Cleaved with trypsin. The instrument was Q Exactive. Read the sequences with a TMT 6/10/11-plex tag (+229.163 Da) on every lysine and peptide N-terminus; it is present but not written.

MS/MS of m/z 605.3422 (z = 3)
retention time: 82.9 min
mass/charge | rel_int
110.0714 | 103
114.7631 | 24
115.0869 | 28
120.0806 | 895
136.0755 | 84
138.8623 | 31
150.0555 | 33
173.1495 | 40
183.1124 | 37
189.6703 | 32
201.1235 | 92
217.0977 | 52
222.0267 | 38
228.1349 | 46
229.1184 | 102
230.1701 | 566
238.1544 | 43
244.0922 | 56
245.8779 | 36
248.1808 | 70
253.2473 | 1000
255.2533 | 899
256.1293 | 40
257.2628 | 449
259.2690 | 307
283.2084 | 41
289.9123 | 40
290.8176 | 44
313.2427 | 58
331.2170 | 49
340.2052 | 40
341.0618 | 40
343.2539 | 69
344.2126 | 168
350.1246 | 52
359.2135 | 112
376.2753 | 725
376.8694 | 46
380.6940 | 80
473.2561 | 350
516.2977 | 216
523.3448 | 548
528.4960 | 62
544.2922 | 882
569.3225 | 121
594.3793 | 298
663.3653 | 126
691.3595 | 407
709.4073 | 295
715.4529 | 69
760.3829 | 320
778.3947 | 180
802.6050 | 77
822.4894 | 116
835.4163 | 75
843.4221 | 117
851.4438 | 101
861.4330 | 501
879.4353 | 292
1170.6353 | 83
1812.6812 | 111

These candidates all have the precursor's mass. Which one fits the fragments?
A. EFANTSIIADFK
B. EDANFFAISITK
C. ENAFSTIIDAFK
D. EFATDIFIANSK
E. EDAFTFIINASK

C fits best. b and y ion matches: 7 for A, 2 for B, 11 for C, 2 for D and 2 for E.

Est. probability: 99%
Peak identities: 120.0806 [immonium F] | 201.1235 [internal-ID-CO] | 229.1184 [internal-ID] | 230.1701 [whole tag] | 331.2170 [a(1)] | 359.2135 [b(1)] | 376.2753 [y(1)] | 473.2561 [b(2)] | 516.2977 [a(3)] | 523.3448 [y(2)] | 544.2922 [b(3)] | 594.3793 [y(3)] | 663.3653 [a(4)] | 691.3595 [b(4)] | 709.4073 [y(4)] | 760.3829 [b(5)-H2O] | 778.3947 [b(5)] | 822.4894 [y(5)] | 851.4438 [a(6)] | 861.4330 [b(6)-H2O] | 879.4353 [b(6)]